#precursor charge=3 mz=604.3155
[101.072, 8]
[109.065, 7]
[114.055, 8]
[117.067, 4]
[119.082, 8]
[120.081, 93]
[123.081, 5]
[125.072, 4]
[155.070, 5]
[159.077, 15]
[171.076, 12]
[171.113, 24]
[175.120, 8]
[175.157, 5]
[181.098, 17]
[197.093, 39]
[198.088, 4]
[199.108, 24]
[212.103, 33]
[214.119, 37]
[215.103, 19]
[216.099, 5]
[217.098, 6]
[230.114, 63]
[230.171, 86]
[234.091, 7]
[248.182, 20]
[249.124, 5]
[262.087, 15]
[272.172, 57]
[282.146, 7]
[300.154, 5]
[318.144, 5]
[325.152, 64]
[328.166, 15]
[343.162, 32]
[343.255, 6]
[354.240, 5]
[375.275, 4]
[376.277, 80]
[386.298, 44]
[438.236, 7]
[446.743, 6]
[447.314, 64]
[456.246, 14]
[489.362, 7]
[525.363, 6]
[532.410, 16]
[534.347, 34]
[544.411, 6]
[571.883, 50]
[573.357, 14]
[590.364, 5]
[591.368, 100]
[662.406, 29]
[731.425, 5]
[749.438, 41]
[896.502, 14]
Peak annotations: immonium Q at 101.072; b1 at 114.055; immonium F at 120.081; int. SA at 159.077; int. TP-CO at 171.113; int. TP-H2O at 181.098; b2-H2O at 197.093; int. SAG-H2O at 198.088; int. TP at 199.108; int. TQ-H2O at 212.103; b2 at 215.103; int. SAG at 216.099; int. TQ at 230.114; whole tag at 230.171; int. C(cam)T-CO at 234.091; int. TF at 249.124; int. C(cam)T at 262.087; int. TPT-H2O at 282.146; int. TPT at 300.154; b3-H2O at 325.152; b3 at 343.162; y1 at 376.277; b4-H2O at 438.236; y2 at 447.314; b4 at 456.246; y3 at 534.347; y4-H2O at 573.357; y4 at 591.368; y5 at 662.406; y6-H2O at 731.425; y6 at 749.438; y7 at 896.502
Matches:
#1 (ac)-ATQIC(cam)TPTFSAGSAK(tmt) [99%]
Formula: C75[13C]4H128N19[15N]O26S
Theoretical neutral mass: 1809.9134 Da
Precursor error: +6.2 ppm
Matched intensity: 73%
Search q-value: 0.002
From protein: Keratin, type I cuticular Ha6 (Krt36, B1AQ75)
Location: 2-16
Neutral mass: 1809.925 Da
Residues the ladder does not order: C5-T8

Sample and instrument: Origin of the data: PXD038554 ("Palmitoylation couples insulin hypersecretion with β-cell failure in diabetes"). The biological source of the sample is Mus musculus. Recorded for this sample: material: pancreatic islets; extract: acyl-RAC palmitoylated protein enrichment. The peptides result from digestion with trypsin. Analysis was carried out on Q Exactive HF.